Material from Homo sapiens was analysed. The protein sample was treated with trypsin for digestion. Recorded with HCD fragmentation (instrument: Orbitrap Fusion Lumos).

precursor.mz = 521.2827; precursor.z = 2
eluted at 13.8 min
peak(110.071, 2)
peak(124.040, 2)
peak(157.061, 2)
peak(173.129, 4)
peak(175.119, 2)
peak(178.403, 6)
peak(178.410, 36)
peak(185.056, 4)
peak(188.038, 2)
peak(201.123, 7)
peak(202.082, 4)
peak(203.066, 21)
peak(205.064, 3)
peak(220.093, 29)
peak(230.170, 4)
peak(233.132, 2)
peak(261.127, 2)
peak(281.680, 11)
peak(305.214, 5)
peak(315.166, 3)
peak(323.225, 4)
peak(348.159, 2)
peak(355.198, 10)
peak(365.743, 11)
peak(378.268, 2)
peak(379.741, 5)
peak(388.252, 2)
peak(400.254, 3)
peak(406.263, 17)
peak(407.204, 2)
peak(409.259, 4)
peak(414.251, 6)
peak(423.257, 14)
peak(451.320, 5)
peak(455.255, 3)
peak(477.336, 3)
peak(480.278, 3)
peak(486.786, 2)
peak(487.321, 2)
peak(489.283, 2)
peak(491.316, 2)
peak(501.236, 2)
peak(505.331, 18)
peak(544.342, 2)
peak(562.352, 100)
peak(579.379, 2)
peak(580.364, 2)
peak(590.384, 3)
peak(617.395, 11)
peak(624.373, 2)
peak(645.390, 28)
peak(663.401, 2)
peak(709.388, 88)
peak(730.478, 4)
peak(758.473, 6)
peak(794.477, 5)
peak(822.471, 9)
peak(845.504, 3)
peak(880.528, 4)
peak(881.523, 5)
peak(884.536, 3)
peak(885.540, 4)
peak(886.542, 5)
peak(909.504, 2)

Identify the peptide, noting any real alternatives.
[TMTpro]-TVGM[Oxidation]LSN
Estimated probability: 0.99

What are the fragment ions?
220.09 is y2+ | 406.26 is b1+ | 505.33 is b2+ | 562.35 is b3+ | 709.39 is b4+ | 822.47 is b5+ | 909.50 is b6+ | 202.08 is y2-H2O+ | 203.07 is y2-NH3+ | 315.17 is y3-H2O+ | 487.32 is b2-H2O+ | 544.34 is b3-H2O+ | 645.39 is b4-CH4SO+ | 758.47 is b5-CH4SO+ | 845.50 is b6-CH4SO+ | 378.27 is a1+ | 477.34 is a2+ | 794.48 is a5+ | 489.28 is p-CH4SO++ | 173.13 is LS-CO internal | 201.12 is LS internal | 205.06 is GM[Oxidation] internal | 233.13 is M[Oxidation]L-CO internal | 261.13 is M[Oxidation]L internal | 348.16 is M[Oxidation]LS internal | 305.21 is tag ion

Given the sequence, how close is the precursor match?
The theoretical m/z is 521.2821, which gives an error of +1.1 ppm.

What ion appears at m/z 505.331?
m/z: 505.331 | Ion: b2+ | Description: the first 2 residues (TV), charge 1+

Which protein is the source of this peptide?
V-type proton ATPase catalytic subunit A (ATP6V1A, P38606), residues 537 to 543.